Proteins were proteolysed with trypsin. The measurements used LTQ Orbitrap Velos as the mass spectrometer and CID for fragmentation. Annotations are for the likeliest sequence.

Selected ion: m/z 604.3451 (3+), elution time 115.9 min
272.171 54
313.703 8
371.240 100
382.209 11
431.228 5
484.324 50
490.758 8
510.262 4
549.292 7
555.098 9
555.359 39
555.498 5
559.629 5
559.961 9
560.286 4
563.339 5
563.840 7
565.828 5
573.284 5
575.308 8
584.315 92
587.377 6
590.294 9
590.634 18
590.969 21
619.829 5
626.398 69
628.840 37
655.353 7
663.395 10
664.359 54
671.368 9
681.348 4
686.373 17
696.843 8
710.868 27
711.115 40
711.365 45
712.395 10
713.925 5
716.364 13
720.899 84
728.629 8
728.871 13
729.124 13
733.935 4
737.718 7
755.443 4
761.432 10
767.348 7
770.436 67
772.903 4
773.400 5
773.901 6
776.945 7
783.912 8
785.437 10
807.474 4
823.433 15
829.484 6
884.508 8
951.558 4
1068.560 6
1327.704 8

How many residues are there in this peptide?
A total of 18 residues.

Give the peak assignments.
y2 272.17; y3 371.24; y4 484.32; y5 555.36; y6 626.40; y6++ 313.70; y11++ 563.34; y14++ 733.94; b6 573.28; b7 686.37; b8 785.44; b9 884.51; b14 1327.70; b11-H2O 1068.56

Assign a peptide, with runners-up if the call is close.
SGSIDLIVVDSVAALVPR
ID confidence: 0.99
Also possible: none found